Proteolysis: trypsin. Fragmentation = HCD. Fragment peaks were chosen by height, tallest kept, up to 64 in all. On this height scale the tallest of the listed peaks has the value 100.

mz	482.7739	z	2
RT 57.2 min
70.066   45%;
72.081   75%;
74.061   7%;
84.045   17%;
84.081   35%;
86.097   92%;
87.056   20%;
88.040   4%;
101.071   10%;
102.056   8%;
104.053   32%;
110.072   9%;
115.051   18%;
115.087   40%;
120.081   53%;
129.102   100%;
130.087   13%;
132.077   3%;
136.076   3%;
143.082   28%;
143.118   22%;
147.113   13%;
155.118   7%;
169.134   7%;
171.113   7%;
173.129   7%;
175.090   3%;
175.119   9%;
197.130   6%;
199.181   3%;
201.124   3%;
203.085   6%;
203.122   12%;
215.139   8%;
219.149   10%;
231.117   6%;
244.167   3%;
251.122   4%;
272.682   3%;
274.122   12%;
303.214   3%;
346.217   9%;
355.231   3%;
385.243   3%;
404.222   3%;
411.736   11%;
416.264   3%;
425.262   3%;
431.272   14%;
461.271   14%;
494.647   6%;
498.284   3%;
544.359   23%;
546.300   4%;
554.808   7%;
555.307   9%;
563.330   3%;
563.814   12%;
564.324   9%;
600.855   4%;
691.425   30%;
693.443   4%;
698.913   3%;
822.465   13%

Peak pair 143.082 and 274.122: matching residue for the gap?
For a gap of 131.040, the match is methionine (M), with residue mass 131.040.

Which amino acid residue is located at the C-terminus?
K, lysine.

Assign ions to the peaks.
- 147.11: y1 +K
- 303.21: y2 +R
- 431.27: y3 +Q
- 544.36: y4 +L
- 272.68: y4 2+
- 691.43: y5 +F
- 346.22: y5 2+
- 822.47: y6 +M
- 411.74: y6 2+
- 143.08: b1 +(carb)-V
- 274.12: b2 +M
- 129.10: y1-H2O
- 130.09: y1-NH3
- 115.09: a1
- 72.08: imm(V)
- 84.05: imm(Q-NH3)
- 84.08: imm(K-NH3)
- 86.10: imm(L/I)
- 101.07: imm(Q)
- 104.05: imm(M)
- 120.08: imm(F)

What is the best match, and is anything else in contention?
(carb)-VMFLQRK
Confidence: 0.99

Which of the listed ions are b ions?
b1 and b2.

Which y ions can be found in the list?
y1, y2, y3, y4, y5 and y6.

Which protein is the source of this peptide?
Paired amphipathic helix protein Sin3b (SIN3B, O75182), residues 955 to 961.

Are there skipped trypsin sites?
1, C-terminal to R6.